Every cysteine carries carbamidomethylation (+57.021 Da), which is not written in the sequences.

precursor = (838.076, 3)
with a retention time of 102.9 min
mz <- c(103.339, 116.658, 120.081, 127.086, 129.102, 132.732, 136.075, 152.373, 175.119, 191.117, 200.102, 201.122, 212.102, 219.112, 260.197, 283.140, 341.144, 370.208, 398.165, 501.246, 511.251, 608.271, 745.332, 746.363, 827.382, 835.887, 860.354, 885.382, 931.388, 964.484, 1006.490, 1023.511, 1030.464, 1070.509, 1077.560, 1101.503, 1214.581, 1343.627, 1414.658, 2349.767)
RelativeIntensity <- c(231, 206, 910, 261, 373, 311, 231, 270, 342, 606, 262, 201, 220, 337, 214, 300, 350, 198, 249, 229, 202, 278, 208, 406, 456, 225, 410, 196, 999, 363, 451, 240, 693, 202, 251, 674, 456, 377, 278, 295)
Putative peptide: AFGPGADILQQAELAVAS(fo)HSDCVK
Probability correct: 90%
Mods: formylation on S18 | Monoisotopic mass: 2511.2064 Da | Bonds covered: 14 of 23 | Species: Stylophora pistillata | Residues whose order the peaks leave open: A1-F2, G5-A6, D7-L9, S20-K24
Identified fragments: y5+ = 608.271, y6+ = 745.332, y7+ = 860.354, y8+ = 931.388, y9+ = 1030.464, y10+ = 1101.503, y11+ = 1214.581, y12+ = 1343.627, y13+ = 1414.658, y15++ = 835.887, y18++ = 1006.490, y20++ = 1070.509, y21+++ = 746.363, b2+ = 219.112, b6+ = 501.246, y1-H2O+ = 129.102, y15-NH3++ = 827.382, a2+ = 191.117, internal-QA = 200.102, internal-GPG = 212.102, internal-GPGA = 283.140, internal-PGAD = 341.144, internal-LQQ = 370.208, F immonium = 120.081

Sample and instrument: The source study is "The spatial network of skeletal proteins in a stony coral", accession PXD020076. Organism: Stylophora pistillata. Experimental condition: material: skeleton (cleaned skeletal powder); treatment: BS3 cross-linking; extract: EDTA-soluble skeletal organic matrix. Protease used: trypsin. For these measurements the instrument was Q Exactive HF.